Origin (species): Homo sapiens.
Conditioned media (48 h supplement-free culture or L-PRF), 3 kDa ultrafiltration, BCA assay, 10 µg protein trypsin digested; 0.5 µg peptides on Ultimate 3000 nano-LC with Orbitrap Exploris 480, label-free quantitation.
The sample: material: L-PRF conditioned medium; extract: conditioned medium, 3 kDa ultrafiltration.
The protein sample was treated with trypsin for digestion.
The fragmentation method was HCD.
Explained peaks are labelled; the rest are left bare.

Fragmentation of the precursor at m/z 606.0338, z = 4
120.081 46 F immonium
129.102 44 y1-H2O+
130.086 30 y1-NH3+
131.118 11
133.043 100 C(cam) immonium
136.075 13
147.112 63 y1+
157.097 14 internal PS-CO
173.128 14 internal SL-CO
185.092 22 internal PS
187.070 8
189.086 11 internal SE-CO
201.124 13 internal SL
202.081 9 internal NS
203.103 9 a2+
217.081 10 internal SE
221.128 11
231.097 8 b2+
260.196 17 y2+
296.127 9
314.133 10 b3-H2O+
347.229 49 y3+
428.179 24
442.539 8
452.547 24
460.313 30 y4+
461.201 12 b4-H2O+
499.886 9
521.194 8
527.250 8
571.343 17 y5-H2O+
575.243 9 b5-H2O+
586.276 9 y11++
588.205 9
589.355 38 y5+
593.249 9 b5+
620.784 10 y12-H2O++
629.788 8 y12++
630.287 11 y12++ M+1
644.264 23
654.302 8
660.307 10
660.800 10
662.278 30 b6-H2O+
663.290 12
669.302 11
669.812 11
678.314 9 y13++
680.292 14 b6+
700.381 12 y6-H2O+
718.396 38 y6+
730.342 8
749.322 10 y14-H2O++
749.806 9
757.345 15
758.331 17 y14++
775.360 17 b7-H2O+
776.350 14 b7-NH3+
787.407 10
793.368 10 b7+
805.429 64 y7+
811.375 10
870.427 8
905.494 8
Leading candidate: ETTFNSLLC(+57.02)PSGGEVSEELSLK with an aluminium ion in place of three protons (+23.958 Da); the site is not settled
Conf.: strong, 90%
Protein's organism: Homo sapiens
Observed mass: 2420.106 Da